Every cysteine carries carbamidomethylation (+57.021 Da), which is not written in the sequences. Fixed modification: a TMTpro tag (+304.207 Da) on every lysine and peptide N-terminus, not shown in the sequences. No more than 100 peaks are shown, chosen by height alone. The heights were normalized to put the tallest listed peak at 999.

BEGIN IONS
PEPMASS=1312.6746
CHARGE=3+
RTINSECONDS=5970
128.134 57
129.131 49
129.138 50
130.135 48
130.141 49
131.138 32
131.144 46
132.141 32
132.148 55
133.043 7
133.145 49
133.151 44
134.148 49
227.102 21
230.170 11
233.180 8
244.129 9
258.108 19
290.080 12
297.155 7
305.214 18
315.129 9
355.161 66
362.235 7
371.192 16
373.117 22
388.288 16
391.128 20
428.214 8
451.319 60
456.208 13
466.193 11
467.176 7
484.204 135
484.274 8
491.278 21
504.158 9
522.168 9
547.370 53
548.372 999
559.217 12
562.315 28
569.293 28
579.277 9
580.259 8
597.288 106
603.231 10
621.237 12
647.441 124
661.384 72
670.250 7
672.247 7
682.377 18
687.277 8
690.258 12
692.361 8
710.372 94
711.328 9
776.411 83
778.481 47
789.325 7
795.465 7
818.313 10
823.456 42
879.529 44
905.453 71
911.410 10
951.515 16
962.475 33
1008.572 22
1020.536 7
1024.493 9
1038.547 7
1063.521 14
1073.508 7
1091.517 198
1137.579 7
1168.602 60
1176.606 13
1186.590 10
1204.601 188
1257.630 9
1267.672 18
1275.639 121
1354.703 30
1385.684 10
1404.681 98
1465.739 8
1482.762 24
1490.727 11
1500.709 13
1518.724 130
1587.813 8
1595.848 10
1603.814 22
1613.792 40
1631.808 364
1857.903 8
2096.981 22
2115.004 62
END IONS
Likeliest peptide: GEAVDEGEIAENLPEQEILIQSVCETMVPK
Match probability: 0.99
Mods: only the fixed ones | Formula: C157[13C]14H281N37[15N]4O59S2 | Error: -0.5 ppm
Identified fragments: 128.134 tag reporter, 129.131 tag reporter, 129.138 tag reporter, 130.135 tag reporter, 130.141 tag reporter, 131.138 tag reporter, 131.144 tag reporter, 132.141 tag reporter, 132.148 tag reporter, 133.043 Imm-C(cam), 133.145 tag reporter, 133.151 tag reporter, 134.148 tag reporter, 227.102 internal PE, 258.108 internal EQ, 290.080 internal CE, 305.214 tag ion, 315.129 internal AEN, 355.161 internal PEQ, 362.235 b1, 371.192 internal QEI, 373.117 internal CET-H2O, 391.128 internal CET, 428.214 internal IAEN, 451.319 y1, 484.204 internal PEQE, 484.274 internal QEIL, 491.278 b2, 522.168 internal CETM, 548.372 y2, 562.315 b3, 597.288 internal PEQEI, 647.441 y3, 661.384 b4, 710.372 internal PEQEIL, 776.411 b5, 778.481 y4, 879.529 y5, 905.453 b6, 962.475 b7, 1008.572 y6, 1063.521 a8, 1073.508 b8-H2O, 1091.517 b8, 1168.602 y7, 1176.606 a9, 1186.590 b9-H2O, 1204.601 b9, 1257.630 b10-H2O, 1267.672 y8, 1275.639 b10, 1354.703 y9, 1404.681 b11, 1465.739 y10-NH3, 1482.762 y10, 1490.727 a12, 1500.709 b12-H2O, 1518.724 b12, 1595.848 y11, 1603.814 a13, 1613.792 b13-H2O, 1631.808 b13, 1857.903 b15, 2096.981 b17-H2O, 2115.004 b17

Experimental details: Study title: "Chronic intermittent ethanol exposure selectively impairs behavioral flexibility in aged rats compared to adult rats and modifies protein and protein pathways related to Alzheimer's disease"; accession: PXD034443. Species: Rattus norvegicus. The sample: material: hippocampus; time: aged (70 weeks old at start); tmt mix: ethanol gavage and water gavage rats; fraction: 14. Proteolysis was carried out with trypsin. Instrument used: Q Exactive HF.